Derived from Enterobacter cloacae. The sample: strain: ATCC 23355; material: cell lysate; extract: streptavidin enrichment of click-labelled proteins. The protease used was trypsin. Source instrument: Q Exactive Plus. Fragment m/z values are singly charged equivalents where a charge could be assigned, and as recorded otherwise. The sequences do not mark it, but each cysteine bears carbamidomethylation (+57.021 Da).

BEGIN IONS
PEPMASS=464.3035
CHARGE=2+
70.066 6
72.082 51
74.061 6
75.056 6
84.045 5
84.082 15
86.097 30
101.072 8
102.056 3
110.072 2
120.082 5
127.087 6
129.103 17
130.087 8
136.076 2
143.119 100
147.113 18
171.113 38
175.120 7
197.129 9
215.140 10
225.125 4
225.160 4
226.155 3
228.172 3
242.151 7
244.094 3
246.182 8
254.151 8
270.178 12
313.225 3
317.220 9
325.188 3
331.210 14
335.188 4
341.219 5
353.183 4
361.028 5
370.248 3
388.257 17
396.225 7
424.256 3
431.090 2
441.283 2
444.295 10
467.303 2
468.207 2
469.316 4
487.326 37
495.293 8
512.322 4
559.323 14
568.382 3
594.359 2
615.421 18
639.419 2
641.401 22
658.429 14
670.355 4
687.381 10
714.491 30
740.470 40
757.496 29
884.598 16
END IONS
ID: GIVK[+43.0058]VAAVK [probable]
Modifications: carbamylation on K4 | Calculated mass: 926.5913 Da | Error: +1.2 ppm | Backbone bonds with an ion: 7 of 8 | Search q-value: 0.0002 | Order taken from the database: G1-I2
Ions assigned:
ion	m/z
Imm-V	72.082
Imm-K-NH3	84.082
Imm-L/I	86.097
y1-H2O	129.103
y1-NH3	130.087
a2	143.119
y1	147.113
b2	171.113
y2-H2O	228.172
int. VAA	242.151
y2	246.182
y3	317.220
int. VAAV	341.219
y4-H2O	370.248
y4	388.257
b4-NH3	424.256
b4	441.283
y5	487.326
b6-NH3	594.359
y6-NH3	641.401
y6	658.429
y7-NH3	740.470
y7	757.496